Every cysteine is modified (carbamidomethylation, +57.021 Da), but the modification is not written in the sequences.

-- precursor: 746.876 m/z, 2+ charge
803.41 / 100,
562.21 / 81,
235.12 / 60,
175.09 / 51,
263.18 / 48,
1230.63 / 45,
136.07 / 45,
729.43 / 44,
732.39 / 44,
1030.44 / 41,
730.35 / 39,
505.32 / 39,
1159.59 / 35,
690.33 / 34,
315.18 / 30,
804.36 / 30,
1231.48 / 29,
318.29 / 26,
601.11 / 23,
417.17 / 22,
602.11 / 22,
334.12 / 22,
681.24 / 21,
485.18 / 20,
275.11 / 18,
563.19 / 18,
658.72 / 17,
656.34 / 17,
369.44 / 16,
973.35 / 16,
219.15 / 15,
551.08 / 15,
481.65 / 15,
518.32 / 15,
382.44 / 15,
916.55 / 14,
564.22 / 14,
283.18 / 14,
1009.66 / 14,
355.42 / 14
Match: VYAENIAGIGPCTK
Estimated confidence: high
Explained intensity: 57%; Bonds covered: 8 of 13; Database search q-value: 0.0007; Protein: Titin isoform X1 (ttn.2, A0AC58GHF7); Residues: 24359-24372; Precursor neutral mass: 1491.737 Da; Residues the ladder does not order: V1-Y2, G8-I9, P11-K14
Peak identities: 136.07 imm Y, 235.12 a2+, 263.18 b2+, 334.12 b3+, 505.32 y4+, 562.21 y5+, 563.19 y5+ 13C, 690.33 b6+, 732.39 y7+, 803.41 y8+, 804.36 y8+ 13C, 916.55 y9+, 1030.44 y10+, 1159.59 y11+, 1230.63 y12+, 1231.48 y12+ 13C

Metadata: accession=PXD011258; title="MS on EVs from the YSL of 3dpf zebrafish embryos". In terms of species, the sample is from Danio rerio. Recorded for this sample: material: extracellular vesicles. The enzyme used for digestion was trypsin. Instrument: LTQ Orbitrap, HCD. The fragment scans are low resolution (about ±0.5 m/z).